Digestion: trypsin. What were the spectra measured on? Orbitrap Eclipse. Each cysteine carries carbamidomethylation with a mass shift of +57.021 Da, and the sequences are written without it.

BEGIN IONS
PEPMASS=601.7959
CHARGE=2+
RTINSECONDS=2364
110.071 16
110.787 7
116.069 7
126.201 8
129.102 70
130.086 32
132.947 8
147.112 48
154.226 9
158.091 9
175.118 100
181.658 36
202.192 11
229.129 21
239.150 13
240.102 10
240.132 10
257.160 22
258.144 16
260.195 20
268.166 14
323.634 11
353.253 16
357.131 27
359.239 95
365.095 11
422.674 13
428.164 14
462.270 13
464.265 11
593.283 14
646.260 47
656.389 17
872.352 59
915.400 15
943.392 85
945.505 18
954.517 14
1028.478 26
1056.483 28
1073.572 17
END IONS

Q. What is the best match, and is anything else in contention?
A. CDRDVPEALK (99%)

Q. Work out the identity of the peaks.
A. {"b8": 943.392, "y1-H2O": 129.102, "b7": 872.352, "y1": 147.112, "b5": 646.260, "y1-NH3": 130.086, "b9": 1056.483, "a9": 1028.478, "y2": 260.195, "y6": 656.389, "a8": 915.400, "b7-NH3++": 428.164, "p-NH3++": 593.283, "y8++": 464.265, "b5++": 323.634}

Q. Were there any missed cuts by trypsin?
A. Total missed: 1 (after R3).

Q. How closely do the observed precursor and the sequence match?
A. The m/z calculates to 601.7953, so the error is +0.9 ppm.

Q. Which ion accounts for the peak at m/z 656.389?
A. The peak at m/z 656.389 is y6: the last 6 residues (VPEALK), charge 1+.

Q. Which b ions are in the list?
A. b5, b7, b8 and b9.